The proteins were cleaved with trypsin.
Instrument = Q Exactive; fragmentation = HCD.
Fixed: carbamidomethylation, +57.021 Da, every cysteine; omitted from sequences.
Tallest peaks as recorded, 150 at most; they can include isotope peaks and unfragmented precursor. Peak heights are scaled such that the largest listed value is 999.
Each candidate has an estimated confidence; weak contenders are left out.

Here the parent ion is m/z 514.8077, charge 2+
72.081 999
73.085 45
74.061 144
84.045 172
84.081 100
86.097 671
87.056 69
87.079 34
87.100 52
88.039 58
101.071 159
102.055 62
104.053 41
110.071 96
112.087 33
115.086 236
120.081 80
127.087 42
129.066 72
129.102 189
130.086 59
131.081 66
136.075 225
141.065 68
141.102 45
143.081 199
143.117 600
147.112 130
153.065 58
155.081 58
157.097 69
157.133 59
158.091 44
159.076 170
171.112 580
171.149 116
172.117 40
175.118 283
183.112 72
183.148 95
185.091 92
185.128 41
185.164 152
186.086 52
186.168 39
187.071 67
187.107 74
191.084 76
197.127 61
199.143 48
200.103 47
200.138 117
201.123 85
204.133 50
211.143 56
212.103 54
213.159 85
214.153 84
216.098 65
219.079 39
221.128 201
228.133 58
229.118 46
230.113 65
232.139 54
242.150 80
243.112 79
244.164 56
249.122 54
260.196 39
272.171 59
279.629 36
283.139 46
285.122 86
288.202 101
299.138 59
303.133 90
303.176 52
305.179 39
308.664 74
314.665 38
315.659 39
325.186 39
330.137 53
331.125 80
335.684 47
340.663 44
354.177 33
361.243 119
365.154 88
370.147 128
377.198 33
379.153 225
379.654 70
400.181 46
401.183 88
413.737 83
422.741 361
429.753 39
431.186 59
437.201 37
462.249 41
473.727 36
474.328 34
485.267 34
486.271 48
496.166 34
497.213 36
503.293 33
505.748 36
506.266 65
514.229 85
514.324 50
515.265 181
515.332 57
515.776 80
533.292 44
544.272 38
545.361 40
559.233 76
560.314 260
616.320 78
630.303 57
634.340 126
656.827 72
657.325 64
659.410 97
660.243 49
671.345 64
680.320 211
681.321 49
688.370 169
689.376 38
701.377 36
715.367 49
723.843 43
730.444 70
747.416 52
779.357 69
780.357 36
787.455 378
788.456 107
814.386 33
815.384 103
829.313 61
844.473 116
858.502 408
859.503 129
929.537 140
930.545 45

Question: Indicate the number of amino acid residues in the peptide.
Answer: Number of residues: 11.

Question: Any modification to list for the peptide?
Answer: The answer is no.

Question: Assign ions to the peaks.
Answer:
- imm(V), 72.081
- imm(V) isotope, 73.085
- imm(T), 74.061
- imm(K-NH3), 84.081
- imm(L/I), 86.097
- imm(N), 87.056
- imm(L/I) isotope, 87.100
- y1-H2O, 129.102
- y1-NH3, 130.086
- a2, 143.117
- y1, 147.112
- b2, 171.112
- b2 isotope, 172.117
- int(AAG), 200.103
- a3, 214.153
- b3, 242.150
- y2, 260.196
- y3, 361.243
- y9++, 429.753
- y4, 474.328
- y5, 545.361
- y6, 659.410
- y7, 730.444
- y9, 858.502
- y9 isotope, 859.503
- y10, 929.537
- y10 isotope, 930.545

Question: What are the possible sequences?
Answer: {"VAAGANAITLK": "99%"}